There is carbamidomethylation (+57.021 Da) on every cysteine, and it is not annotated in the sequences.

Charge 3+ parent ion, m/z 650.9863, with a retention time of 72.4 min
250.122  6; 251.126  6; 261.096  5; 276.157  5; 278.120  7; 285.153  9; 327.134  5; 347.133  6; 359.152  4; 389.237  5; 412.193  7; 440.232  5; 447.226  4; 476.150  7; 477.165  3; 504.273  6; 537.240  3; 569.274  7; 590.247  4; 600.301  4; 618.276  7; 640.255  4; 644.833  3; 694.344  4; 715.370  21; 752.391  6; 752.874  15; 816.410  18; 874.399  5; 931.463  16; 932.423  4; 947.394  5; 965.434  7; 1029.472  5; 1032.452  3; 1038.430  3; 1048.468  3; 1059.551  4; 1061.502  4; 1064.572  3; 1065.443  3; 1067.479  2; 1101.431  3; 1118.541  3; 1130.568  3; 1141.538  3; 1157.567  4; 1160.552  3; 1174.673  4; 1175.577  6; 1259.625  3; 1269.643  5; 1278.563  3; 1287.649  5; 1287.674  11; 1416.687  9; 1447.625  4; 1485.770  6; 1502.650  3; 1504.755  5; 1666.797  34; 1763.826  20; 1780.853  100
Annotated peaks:
y2+ +EK: 276.157
y3+ +L: 389.237
y4+ +D: 504.273
y6+ +PN: 715.370
y7+ +T: 816.410
y9+ +KD: 1059.551
y11+ +LD: 1287.649
y12+ +E: 1416.687
y14+ +YS: 1666.797
y15+ +N: 1780.853
b3+ +AVN: 285.153
y5-H2O+: 600.301
y11-H2O+: 1269.643
y15-NH3+: 1763.826
y16-H2O++: 931.463
b8-H2O+: 874.399
internal PND: 327.134
Sequence: AVNYSELDKDTPNDLEK
ID confidence: 99%
Mods: none; Elemental formula: C83H131N21O33; Precursor mass error: +7.8 ppm; Backbone bonds with an ion: 10 of 16; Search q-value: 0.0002; Neutral mass: 1949.937 Da

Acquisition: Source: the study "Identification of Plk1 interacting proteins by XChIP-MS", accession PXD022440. Sampled organism(s): Xenopus laevis. The study asks which chromatin-bound and nuclear proteins interact with Polo-like kinase 1 during unperturbed DNA replication in Xenopus egg extracts. Sperm nuclei replicated in extract for 15 or 60 minutes were cross-linked, their chromatin was sheared, and it was immunoprecipitated with anti-Plk1 or pre-immune control serum before shotgun proteomics. Sample details: material: chromatin immunoprecipitate from sperm nuclei replicated in egg extract; extract: formaldehyde cross-linked chromatin immunoprecipitation, in-gel tryptic digest. Protein cleavage by trypsin. These spectra were measured on TripleTOF 4600.